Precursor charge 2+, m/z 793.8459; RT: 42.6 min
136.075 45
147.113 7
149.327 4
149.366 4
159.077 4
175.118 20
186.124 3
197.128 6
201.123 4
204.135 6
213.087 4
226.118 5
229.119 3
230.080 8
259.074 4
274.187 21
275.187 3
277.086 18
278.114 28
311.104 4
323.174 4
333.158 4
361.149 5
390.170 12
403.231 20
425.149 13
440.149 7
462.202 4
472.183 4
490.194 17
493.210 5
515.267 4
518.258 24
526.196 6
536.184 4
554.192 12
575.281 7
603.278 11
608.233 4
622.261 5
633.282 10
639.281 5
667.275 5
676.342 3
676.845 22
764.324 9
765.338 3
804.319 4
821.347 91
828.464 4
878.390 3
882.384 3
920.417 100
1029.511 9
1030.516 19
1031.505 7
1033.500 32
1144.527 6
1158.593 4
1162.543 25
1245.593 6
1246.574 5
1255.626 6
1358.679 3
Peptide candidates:
  GGYM[Oxidation]EIVGMDDEVR (0.99)
Modified residues: oxidation on M4; Molecular formula: C65H103N17O25S2; Monoisotopic mass: 1585.6752 Da; Precursor mass error: +1.3 ppm; Bonds covered: 12 of 13; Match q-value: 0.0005; Observed mass: 1585.677 Da
Identified fragments: 175.118 [y1], 274.187 [y2], 403.231 [y3], 518.258 [y4], 633.282 [y5], 764.324 [y6], 821.347 [y7], 920.417 [y8], 1033.500 [y9], 1162.543 [y10], 765.338 [y13++], 278.114 [b3], 425.149 [b4], 554.192 [b5], 667.275 [b6], 804.319 [y7-NH3], 1144.527 [y10-H2O], 361.149 [b4-CH4SO], 490.194 [b5-CH4SO], 536.184 [b5-H2O], 603.278 [b6-CH4SO], 526.196 [a5], 639.281 [a6], 201.123 [internal EV-CO], 229.119 [internal EV], 259.074 [internal M[Oxidation]E-H2O], 277.086 [internal M[Oxidation]E], 311.104 [internal YM[Oxidation]], 390.170 [internal M[Oxidation]EI], 440.149 [internal YM[Oxidation]E], 136.075 [imm(Y)]

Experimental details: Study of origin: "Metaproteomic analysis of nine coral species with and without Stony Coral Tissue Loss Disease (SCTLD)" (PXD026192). Experimental condition: organism: Pseudodiploria clivosa; material: coral nubbin (tissue with skeleton). Cleaved with trypsin. The instrument used was Orbitrap Fusion Lumos.